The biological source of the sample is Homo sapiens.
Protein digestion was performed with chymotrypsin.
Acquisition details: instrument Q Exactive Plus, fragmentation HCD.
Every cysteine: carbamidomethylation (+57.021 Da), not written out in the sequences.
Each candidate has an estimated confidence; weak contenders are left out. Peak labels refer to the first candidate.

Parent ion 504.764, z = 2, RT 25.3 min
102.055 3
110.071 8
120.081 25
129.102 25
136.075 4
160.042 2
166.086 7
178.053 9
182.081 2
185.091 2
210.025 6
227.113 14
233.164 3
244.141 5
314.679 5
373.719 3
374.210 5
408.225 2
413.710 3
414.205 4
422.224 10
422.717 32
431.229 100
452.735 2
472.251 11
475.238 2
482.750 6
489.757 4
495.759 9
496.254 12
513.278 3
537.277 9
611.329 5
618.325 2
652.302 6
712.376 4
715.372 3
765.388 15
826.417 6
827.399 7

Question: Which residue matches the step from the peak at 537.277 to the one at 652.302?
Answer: A residue mass of 115.027, that of aspartate (D), matches the observed gap of 115.025.

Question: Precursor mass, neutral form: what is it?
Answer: The neutral mass is 1007.513 Da, from (m/z − 1.00728) × 2.

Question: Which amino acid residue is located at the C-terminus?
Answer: Phenylalanine, i.e. F.

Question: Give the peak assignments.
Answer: y_1 166.086; y_4 537.277; y_5 652.302; y_6 765.388; b_2 244.141; b_4 472.251; b_5++ 314.679; b_7++ 422.224; y_7-NH3++ 452.735; b_2-NH3 227.113; b_5-NH3 611.329; b_6-NH3 712.376; b_7-NH3 826.417; b_7-NH3++ 413.710; parent-H2O++ 495.759; parent-NH3++ 496.254; imm F 120.081

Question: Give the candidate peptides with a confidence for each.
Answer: SRIDRTNF
Match confidence: 99%